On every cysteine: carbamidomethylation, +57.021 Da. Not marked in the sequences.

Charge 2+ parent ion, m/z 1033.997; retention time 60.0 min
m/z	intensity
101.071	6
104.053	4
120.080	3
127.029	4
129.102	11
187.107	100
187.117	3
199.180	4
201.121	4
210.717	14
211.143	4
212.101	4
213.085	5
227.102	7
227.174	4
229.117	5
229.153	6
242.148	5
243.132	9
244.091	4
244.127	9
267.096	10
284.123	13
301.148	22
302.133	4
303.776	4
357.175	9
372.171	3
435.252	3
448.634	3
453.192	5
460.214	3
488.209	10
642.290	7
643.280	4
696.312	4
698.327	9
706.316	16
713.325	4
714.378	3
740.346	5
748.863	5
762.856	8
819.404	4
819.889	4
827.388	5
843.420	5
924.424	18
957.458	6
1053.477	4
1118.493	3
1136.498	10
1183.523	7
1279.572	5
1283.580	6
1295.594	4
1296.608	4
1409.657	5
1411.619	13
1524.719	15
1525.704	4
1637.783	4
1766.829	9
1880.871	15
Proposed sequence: VEDKPEPEPDFQLLENPA
Posterior probability: 0.99
Explained intensity: 71%
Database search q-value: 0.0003
Termini: one end was not made by the enzyme
Ions assigned:
101.071,Q immonium
120.080,F immonium
187.107,y2
199.180,int(LL-CO)
201.121,a2
212.101,int(NP)
213.085,int(PD)
227.102,int(PE)
227.174,int(LL)
229.117,b2
242.148,int(QL)
243.132,int(LE)
244.091,int(EN)
244.127,int(DK)
284.123,y3-NH3
301.148,y3
357.175,int(LEN)
453.192,int(PEPE)
488.209,int(PDFQ)
642.290,b11++
698.327,b6
706.316,b12++
714.378,int(PDFQLL)
762.856,b13++
819.404,b14++
924.424,b8
1118.493,b10-H2O
1136.498,b10
1283.580,b11
1411.619,b12
1524.719,b13
1637.783,b14
1766.829,b15
1880.871,b16

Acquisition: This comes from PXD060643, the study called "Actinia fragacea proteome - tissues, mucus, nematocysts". Origin (species): Actinia fragacea. The sample: extract: SDT buffer protein extract, trypsin digest. Enzymatic digestion was performed using trypsin. Acquisition: HCD on Q Exactive HF.